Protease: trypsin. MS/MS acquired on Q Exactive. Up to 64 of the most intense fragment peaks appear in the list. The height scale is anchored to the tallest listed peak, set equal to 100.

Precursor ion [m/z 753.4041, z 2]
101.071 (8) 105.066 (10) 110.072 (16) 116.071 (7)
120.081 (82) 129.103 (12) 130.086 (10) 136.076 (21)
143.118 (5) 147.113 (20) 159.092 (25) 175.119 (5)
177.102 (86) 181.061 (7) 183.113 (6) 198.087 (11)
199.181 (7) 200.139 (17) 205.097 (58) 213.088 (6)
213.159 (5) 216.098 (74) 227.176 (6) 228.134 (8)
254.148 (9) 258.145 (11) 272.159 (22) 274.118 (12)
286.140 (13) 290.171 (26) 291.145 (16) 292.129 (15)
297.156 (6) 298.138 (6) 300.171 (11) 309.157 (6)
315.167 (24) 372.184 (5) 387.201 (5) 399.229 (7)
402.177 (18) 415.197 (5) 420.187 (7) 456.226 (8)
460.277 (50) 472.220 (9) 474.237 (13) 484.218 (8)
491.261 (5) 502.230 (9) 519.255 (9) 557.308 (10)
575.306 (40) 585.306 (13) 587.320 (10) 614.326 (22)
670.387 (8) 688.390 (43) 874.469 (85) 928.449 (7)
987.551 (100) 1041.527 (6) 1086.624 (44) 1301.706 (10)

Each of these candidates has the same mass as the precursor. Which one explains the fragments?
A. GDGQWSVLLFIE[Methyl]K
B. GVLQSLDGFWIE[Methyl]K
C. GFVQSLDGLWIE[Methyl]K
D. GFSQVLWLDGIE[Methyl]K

Choice D (GFSQVLWLDGIE[Methyl]K). b and y ions matched: 2 for A, 2 for B, 7 for C and 13 for D.

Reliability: 90%
Peak identities: 101.07 [imm. Q]; 120.08 [imm. F]; 129.10 [y1-H2O+]; 130.09 [y1-NH3+]; 147.11 [y1+]; 159.09 [imm. W]; 177.10 [a2+]; 198.09 [SQ-H2O internal]; 200.14 [QV-CO internal]; 205.10 [b2+]; 213.16 [VL internal]; 216.10 [SQ internal]; 228.13 [QV internal]; 272.16 [y2-H2O+]; 274.12 [b3-H2O+]; 286.14 [LDG internal]; 290.17 [y2+]; 292.13 [b3+]; 297.16 [SQV-H2O internal]; 300.17 [LW internal]; 315.17 [SQV internal]; 402.18 [b4-H2O+]; 415.20 [WLD internal]; 420.19 [b4+]; 460.28 [y4+]; 472.22 [WLDG internal]; 491.26 [a5+]; 502.23 [b5-NH3+]; 519.26 [b5+]; 575.31 [y5+]; 614.33 [b6-H2O+]; 670.39 [y6-H2O+]; 688.39 [y6+]; 874.47 [y7+]; 987.55 [y8+]; 1086.62 [y9+]; 1301.71 [y11+]